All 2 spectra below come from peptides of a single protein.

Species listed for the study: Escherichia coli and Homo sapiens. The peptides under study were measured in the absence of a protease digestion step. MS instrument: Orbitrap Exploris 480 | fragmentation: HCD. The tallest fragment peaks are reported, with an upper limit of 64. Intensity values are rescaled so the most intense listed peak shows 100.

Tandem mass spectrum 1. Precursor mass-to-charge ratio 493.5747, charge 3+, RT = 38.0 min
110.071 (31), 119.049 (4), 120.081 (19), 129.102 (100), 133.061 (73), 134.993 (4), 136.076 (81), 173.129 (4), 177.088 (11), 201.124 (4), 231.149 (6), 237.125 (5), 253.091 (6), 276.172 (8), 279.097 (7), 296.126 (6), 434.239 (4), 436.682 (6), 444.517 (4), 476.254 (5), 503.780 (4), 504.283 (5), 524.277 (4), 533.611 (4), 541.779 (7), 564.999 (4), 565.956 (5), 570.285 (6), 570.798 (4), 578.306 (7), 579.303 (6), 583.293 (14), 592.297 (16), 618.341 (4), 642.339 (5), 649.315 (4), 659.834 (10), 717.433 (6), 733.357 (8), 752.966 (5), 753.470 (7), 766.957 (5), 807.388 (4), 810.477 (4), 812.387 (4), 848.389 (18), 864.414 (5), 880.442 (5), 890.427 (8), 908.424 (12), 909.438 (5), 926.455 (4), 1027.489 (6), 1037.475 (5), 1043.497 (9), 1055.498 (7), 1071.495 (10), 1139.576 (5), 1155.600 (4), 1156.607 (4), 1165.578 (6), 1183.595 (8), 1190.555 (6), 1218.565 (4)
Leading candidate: KFSATPRYMTYN
P(correct): 99%
Matched peaks: 120.081 -> imm F | 133.061 -> y1 | 136.076 -> imm Y | 276.172 -> b2 | 279.097 -> y2-NH3 | 296.126 -> y2 | 434.239 -> b4 | 476.254 -> b8++ | 541.779 -> b9++ | 583.293 -> b10-H2O++ | 592.297 -> b10++ | 649.315 -> int(PRYMT) | 1155.600 -> a10 | 1156.607 -> a10 M+1 | 1165.578 -> b10-H2O | 1183.595 -> b10

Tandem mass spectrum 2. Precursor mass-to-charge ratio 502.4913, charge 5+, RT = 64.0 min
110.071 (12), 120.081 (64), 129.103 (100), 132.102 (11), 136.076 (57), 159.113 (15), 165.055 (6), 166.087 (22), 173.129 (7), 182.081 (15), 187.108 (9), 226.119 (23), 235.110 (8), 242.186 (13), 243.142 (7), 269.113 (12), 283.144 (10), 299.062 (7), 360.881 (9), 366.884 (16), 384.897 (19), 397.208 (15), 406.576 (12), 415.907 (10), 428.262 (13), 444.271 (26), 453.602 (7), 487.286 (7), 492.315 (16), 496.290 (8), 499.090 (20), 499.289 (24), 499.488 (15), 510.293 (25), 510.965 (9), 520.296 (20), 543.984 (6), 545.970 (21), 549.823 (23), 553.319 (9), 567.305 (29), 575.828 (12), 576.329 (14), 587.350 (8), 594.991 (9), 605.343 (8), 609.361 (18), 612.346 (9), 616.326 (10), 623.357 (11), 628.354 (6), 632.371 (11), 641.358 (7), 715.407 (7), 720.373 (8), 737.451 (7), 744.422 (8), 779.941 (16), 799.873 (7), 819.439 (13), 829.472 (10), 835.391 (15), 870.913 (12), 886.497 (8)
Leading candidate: RRKIATEKDFLEAVNKVIKSY
P(correct): 99%
Matched peaks: 120.081 -> imm F | 136.076 -> imm Y | 182.081 -> y1 | 242.186 -> int(KI) | 269.113 -> y2 | 366.884 -> b9+++ | 397.208 -> y3 | 415.907 -> b10+++ | 428.262 -> b7++ | 453.602 -> b11+++ | 499.090 -> p-NH3^5 | 499.289 -> p-NH3^5 M+1 | 499.488 -> p-NH3^5 M+2 | 510.293 -> y4 | 520.296 -> b13+++ | 549.823 -> b9++ | 553.319 -> b14+++ | 575.828 -> y10++ | 576.329 -> y10++ M+1 | 594.991 -> y15+++ | 609.361 -> y5 | 623.357 -> b10++ | 632.371 -> y11++ | 737.451 -> y6 | 744.422 -> b12++ | 779.941 -> b13++ | 829.472 -> b14++ | 886.497 -> b15++

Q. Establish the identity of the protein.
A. 26S proteasome regulatory subunit 7 (PSMC2, P35998, Homo sapiens).

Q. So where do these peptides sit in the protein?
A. RRKIATEKDFLEAVNKVIKSY (400-420), KFSATPRYMTYN (422-433).

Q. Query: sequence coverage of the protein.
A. Of the 433 residues in the protein, the peptides cover 33, or 8%.